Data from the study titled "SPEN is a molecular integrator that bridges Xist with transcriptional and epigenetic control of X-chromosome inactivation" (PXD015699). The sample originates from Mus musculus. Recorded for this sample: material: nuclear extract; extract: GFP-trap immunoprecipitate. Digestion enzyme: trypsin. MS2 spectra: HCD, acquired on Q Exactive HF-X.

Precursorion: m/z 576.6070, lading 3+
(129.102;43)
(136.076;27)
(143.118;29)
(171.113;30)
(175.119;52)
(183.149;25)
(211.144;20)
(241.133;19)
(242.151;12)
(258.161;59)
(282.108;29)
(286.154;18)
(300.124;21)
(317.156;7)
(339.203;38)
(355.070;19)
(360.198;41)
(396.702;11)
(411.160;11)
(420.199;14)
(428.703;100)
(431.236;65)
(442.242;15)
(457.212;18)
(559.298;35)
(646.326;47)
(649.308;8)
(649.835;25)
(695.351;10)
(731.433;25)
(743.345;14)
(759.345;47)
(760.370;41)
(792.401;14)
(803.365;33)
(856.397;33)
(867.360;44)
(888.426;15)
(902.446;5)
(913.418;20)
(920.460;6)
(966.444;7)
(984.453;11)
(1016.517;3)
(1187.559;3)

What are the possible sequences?
DSPLQGGGQQNSQAGQR 99%

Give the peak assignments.
175.119	y1
360.198	y3
431.236	y4
559.298	y5
646.326	y6
760.370	y7
888.426	y8
1187.559	y12
300.124	b3
286.154	y2-NH3
743.345	y7-NH3
649.308	y13-H2O++
282.108	b3-H2O
339.203	int. PLQ